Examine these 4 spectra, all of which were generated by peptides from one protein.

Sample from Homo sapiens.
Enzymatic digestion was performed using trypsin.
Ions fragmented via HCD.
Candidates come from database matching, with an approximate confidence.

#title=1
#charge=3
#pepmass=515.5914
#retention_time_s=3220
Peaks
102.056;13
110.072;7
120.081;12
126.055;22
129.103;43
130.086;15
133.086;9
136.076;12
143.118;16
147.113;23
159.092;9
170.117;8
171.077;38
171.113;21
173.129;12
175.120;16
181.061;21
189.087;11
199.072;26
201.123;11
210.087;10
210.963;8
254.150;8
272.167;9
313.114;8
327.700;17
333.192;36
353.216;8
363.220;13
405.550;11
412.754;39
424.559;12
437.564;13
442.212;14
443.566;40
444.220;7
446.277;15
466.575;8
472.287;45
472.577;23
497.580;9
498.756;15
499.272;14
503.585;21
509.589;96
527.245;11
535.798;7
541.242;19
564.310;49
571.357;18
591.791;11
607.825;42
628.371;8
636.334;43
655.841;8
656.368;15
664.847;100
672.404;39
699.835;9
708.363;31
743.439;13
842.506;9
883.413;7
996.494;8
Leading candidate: ESGGSGFRSPHLWK 99%
Fragment annotation: y1 at 147.11, y2 at 333.19, y3 at 446.28, y8^2 at 535.80, y9^2 at 564.31, y10^2 at 607.83, y11^2 at 636.33, y11^3 at 424.56, y12^2 at 664.85, y12^3 at 443.57, y13^2 at 708.36, y13^3 at 472.58, b13^2 at 699.84, y1-H2O at 129.10, y1-NH3 at 130.09, y12-H2O^2 at 655.84, b2-H2O at 199.07, b4-H2O at 313.11, b11-H2O^2 at 541.24, a1 at 102.06, a2 at 189.09, parent-H2O^3 at 509.59, H immonium at 110.07, F immonium at 120.08, W immonium at 159.09

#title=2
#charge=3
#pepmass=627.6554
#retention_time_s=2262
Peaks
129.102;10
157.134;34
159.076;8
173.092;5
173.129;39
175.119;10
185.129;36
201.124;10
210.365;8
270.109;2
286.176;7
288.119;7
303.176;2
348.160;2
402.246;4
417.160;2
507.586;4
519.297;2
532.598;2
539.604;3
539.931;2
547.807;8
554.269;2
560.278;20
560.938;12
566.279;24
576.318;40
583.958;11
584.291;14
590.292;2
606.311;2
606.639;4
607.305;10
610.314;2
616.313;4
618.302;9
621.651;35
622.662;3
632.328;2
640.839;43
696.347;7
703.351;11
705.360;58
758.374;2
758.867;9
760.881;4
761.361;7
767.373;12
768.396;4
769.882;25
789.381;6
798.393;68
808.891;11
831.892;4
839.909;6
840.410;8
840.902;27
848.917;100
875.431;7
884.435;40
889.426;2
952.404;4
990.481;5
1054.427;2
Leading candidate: LATGEEEGGGSSSKRFLR 99%
Fragment annotation: y1 at 175.12, y9^2 at 519.30, y10^2 at 547.81, y11^2 at 576.32, y12^2 at 640.84, y13^2 at 705.36, y14^2 at 769.88, y15^2 at 798.39, y15^3 at 532.60, y16^2 at 848.92, y16^3 at 566.28, y17^2 at 884.44, b2 at 185.13, b3 at 286.18, y12-NH3^2 at 632.33, y14-H2O^2 at 760.88, y15-H2O^2 at 789.38, y16-H2O^2 at 839.91, y16-NH3^2 at 840.41, y17-H2O^2 at 875.43, a2 at 157.13, parent-H2O^3 at 621.65, int(TG) at 159.08, int(AT) at 173.09, int(TGE-H2O) at 270.11, int(TGE) at 288.12, int(TGEE) at 417.16

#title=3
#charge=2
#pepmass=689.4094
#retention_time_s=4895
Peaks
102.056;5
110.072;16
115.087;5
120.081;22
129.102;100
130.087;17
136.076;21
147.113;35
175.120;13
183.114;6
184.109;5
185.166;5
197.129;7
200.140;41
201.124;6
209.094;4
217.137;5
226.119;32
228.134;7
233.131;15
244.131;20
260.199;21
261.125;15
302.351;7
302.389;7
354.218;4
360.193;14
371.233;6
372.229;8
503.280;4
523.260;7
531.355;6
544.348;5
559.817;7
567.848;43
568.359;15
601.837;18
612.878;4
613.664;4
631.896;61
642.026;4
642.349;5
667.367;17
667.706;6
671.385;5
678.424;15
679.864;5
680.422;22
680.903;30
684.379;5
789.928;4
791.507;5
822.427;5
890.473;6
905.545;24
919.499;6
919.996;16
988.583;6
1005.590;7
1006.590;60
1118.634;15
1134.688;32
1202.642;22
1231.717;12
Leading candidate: DKKTNLFSALIK 99%
Fragment annotation: y1 at 147.11, y2 at 260.20, y5 at 531.36, y6 at 678.42, y7 at 791.51, y8 at 905.55, y9 at 1006.59, y10 at 1134.69, y10^2 at 567.85, y11^2 at 631.90, b2 at 244.13, b3 at 372.23, b9^2 at 503.28, b10 at 1118.63, b10^2 at 559.82, b11 at 1231.72, y1-H2O at 129.10, y1-NH3 at 130.09, y9-H2O at 988.58, b2-H2O at 226.12, b3-H2O at 354.22, parent-NH3^2 at 680.90, int(NL-CO) at 200.14, int(NL) at 228.13, F immonium at 120.08

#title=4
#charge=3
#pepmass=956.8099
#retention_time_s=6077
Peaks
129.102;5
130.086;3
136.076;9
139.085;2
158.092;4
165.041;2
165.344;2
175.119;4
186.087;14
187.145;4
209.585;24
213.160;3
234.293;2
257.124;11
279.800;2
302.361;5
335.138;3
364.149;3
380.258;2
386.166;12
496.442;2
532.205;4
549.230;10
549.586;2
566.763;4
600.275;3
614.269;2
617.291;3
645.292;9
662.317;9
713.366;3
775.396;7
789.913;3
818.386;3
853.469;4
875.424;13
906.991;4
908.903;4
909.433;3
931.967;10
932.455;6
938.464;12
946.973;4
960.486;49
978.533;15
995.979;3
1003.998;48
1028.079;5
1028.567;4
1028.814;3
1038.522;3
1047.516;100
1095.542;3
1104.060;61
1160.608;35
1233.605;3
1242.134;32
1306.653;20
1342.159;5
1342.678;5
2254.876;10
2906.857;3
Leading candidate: NAAEYLLSSGINGSFLVRESESSPGQR 99%
Fragment annotation: y1 at 175.12, y10^2 at 566.76, y16^2 at 875.42, y17^2 at 931.97, y18^2 at 960.49, y19^2 at 1004.00, y20^2 at 1047.52, y21^2 at 1104.06, y22^2 at 1160.61, y23^2 at 1242.13, y24^2 at 1306.65, y25^2 at 1342.16, b2 at 186.09, b3 at 257.12, b4 at 386.17, b5 at 549.23, b6 at 662.32, b7 at 775.40, b12 at 1233.61, y20-H2O^2 at 1038.52, y21-NH3^2 at 1095.54, b5-NH3 at 532.21, b6-NH3 at 645.29, a2 at 158.09, int(LV) at 213.16, int(AEY) at 364.15, Y immonium at 136.08

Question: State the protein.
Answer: Tyrosine-protein kinase ABL1 (ABL1, P00519).

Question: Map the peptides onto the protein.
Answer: NAAEYLLSSGINGSFLVRESESSPGQR (135-161), DKKTNLFSALIK (594-605), ESGGSGFRSPHLWK (675-688), LATGEEEGGGSSSKRFLR (698-715).

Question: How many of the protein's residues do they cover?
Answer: The sequence coverage is 71 of 1130 residues, equal to 6%.